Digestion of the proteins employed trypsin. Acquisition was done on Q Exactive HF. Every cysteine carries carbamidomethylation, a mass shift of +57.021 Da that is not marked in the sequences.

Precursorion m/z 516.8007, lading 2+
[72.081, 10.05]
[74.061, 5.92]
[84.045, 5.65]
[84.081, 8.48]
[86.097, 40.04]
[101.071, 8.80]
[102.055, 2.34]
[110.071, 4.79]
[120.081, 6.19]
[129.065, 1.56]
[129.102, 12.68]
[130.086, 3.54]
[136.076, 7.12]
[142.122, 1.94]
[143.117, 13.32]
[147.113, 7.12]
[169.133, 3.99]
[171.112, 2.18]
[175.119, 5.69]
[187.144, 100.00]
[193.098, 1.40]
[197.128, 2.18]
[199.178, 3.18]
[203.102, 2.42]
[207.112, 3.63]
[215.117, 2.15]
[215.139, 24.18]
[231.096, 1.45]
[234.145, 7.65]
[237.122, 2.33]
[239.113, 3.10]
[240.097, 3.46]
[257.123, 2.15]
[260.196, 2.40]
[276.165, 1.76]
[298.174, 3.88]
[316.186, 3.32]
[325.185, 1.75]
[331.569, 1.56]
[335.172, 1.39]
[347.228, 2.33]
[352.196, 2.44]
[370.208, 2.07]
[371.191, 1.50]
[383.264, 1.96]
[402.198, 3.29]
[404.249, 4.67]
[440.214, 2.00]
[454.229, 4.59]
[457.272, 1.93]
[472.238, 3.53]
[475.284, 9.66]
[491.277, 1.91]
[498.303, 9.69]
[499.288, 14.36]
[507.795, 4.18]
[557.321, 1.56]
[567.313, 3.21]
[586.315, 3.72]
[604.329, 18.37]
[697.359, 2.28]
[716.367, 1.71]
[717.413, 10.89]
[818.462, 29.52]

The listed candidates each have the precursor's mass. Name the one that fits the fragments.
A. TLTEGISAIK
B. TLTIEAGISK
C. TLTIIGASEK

B, TLTIEAGISK. The matched b and y ions number 6 for A, 10 for B and 6 for C.

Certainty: 99%
Peak assignments:
a1 74.061
immonium E-H2O 84.045
immonium K-NH3 84.081
immonium L/I 86.097
AG-CO internal 101.071
immonium E 102.055
AG internal 129.065
y1-H2O 129.102
y1-NH3 130.086
GI-CO internal 143.117
y1 147.113
GI internal 171.112
a2 187.144
b2-H2O 197.128
b2 215.139
y2 234.145
b3-H2O 298.174
b3 316.186
y3 347.228
IEAG internal 371.191
y4 404.249
y5-H2O 457.272
y5 475.284
prec-H2O^2+ 507.795
y6-H2O 586.315
y6 604.329
y7 717.413
y8 818.462